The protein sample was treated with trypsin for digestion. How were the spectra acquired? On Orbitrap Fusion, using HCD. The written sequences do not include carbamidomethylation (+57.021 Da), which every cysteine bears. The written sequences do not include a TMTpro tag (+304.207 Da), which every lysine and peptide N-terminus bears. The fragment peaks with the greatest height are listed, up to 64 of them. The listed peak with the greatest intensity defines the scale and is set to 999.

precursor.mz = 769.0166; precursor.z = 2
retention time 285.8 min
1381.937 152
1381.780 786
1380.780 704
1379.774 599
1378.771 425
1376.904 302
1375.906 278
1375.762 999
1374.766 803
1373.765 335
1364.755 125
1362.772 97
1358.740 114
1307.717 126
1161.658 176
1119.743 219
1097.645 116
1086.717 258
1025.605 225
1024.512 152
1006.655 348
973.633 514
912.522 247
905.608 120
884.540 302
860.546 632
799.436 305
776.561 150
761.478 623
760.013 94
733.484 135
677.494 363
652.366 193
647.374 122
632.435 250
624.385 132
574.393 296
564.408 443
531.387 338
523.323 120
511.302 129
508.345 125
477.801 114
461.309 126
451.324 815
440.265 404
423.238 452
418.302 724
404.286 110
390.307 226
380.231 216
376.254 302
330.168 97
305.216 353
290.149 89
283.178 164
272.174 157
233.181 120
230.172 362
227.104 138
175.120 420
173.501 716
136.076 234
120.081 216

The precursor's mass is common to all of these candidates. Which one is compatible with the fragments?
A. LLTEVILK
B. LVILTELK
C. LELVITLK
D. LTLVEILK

Select A (LLTEVILK). How many b and y ions match? 14 for A, 6 for B, 6 for C and 10 for D.

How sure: very strong, 99%
Ions assigned:
451.32 y1
564.41 y2
677.49 y3
776.56 y4
905.61 y5
1006.66 y6
1119.74 y7
418.30 b1
531.39 b2
632.44 b3
761.48 b4
860.55 b5
973.63 b6
1086.72 b7
390.31 a1
733.48 a4
760.01 parent-H2O^2
330.17 int TEV
305.22 intact tag